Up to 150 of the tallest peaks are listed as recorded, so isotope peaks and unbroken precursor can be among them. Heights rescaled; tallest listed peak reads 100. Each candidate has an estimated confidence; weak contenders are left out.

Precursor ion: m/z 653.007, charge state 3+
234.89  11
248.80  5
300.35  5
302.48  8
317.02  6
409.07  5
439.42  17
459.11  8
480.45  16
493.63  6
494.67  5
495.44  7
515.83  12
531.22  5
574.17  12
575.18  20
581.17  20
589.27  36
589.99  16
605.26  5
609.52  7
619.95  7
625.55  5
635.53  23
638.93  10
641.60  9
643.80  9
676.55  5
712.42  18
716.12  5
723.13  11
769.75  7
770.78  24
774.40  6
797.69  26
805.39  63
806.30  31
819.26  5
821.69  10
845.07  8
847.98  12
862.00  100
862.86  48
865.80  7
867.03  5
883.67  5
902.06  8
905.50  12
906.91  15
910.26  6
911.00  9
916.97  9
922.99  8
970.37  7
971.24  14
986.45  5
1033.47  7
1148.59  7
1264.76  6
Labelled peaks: 862.00 y15++; 805.39 y14++; 575.18 y15+++; 712.42 y12++; 905.50 y16++; 769.75 y13++; 883.67 y7; 605.26 b6
Peptide call: FSLADANHMSYLLFLSK [99%]
Mods: none; Chemical formula: C91H137N21O25S; Monoisotopic mass: 1955.9815 Da; Explained intensity: 29%; Measured neutral mass: 1955.999 Da

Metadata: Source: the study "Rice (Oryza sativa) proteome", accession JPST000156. The sample material stems from Oryza sativa. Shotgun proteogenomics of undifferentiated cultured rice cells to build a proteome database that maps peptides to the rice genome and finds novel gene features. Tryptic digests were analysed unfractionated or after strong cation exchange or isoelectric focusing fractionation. The peptides result from digestion with trypsin. Data acquired on LTQ Orbitrap. Expect fragment mass errors of up to 0.5 m/z.